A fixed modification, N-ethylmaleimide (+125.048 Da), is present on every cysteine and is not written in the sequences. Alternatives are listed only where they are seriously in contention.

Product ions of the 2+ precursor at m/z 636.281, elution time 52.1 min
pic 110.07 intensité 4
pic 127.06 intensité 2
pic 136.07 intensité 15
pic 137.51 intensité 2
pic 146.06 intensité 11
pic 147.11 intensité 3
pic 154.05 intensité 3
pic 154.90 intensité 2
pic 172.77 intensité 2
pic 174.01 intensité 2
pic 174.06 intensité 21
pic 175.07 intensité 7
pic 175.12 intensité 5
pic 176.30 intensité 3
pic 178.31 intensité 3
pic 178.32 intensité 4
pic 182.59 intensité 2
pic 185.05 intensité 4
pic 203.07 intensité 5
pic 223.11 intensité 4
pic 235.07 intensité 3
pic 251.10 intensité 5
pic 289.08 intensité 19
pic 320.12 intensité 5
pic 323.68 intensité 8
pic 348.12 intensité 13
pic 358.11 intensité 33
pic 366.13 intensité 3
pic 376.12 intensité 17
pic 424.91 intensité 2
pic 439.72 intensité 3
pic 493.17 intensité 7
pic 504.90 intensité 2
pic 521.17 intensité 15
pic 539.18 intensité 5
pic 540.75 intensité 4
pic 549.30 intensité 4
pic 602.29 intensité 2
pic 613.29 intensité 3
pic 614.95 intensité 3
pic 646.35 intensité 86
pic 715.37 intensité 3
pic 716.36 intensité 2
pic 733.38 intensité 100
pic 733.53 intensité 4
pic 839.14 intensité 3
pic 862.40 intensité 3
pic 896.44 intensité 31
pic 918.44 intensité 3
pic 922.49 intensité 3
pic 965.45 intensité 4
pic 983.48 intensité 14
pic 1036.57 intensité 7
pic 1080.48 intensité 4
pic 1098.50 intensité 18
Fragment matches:
733.38	y7
646.35	y6
358.11	b3-H2O
896.44	y8
174.06	b1
289.08	b2
1098.50	y10
376.12	b3
136.07	imm Y
521.17	b4-H2O
983.48	y9
348.12	a3
146.06	a1
323.68	y6^2
175.07	int(SS)
175.12	y1
251.10	int(SY)
539.18	b4
203.07	int(DS)
223.11	int(SY-CO)
549.30	y5
540.75	y10-H2O^2
185.05	int(DS-H2O)
439.72	y8-H2O^2
715.37	y7-H2O
716.36	y7-NH3
Leading candidate: (ac)-MDSYSPSSSLR (very strong)
Mods: acetylation on the N-terminus
Molecular formula: C52H82N14O21S
Calculated monoisotopic mass: 1270.5500 Da
Share of listed intensity explained: 83%
Backbone bonds with an ion: 7 of 10
Precursor neutral mass: 1270.547 Da

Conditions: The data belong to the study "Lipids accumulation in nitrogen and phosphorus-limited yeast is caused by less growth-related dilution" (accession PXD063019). The study's record names Yarrowia lipolytica and Rhodotorula toruloides. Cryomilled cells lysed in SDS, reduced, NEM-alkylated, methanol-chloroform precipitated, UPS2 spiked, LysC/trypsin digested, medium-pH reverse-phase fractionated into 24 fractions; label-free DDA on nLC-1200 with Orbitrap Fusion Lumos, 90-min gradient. Recorded for this sample: strain: IFO0880; material: cells; method: label-free data-dependent acquisition, Orbitrap Fusion Lumos. The proteins were cleaved with trypsin. Fragment ions were generated by HCD.